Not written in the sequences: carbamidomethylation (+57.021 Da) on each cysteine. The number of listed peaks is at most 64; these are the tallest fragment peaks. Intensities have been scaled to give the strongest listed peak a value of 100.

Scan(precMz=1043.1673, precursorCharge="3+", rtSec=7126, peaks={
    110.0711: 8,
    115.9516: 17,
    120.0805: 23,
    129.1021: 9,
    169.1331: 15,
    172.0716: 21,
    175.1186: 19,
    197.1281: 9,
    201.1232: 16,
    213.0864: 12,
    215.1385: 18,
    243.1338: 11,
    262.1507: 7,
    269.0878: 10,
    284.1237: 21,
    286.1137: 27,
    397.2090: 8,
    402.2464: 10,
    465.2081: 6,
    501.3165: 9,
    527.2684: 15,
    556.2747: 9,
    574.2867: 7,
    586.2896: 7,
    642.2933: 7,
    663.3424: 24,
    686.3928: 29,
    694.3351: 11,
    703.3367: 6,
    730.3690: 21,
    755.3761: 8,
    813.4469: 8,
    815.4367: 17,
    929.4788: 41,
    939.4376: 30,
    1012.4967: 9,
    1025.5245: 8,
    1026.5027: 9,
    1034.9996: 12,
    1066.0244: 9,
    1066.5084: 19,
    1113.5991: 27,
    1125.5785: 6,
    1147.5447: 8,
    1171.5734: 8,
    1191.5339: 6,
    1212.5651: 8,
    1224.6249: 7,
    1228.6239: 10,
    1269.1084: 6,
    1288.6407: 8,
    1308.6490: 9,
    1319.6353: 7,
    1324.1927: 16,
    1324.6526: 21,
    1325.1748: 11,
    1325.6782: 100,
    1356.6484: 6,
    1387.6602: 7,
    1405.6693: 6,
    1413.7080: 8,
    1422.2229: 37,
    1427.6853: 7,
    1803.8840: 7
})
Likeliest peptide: EIFTTLEYGPVPESHACALAWLDTHNR
Est. probability: 90%
Error: -2.2 ppm; Share of listed intensity explained: 20%; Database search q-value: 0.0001; Protein's organism: Mus musculus; Observed mass: 3126.480 Da; Order not shown by the fragments: E1-I2, F3-E7, Y8-V11, P12-H15, C17-A18, A20-W21, T24-N26
Ions assigned:
ion	m/z
y16^2+	939.4376
imm. F	120.0805
y1	175.1186
a2	215.1385
y4	527.2684
b2	243.1338
y8	1012.4967
y20^2+	1147.5447
imm. H	110.0711
y6	755.3761
b5-H2O	574.2867
y5	642.2933
y12	1427.6853
y11	1356.6484
y9	1125.5785

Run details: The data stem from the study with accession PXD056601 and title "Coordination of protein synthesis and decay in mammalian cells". This sample is of Mus musculus origin. The proteins were cleaved with trypsin. The peptide ions were fragmented by HCD; the mass spectrometer was Orbitrap Exploris 480.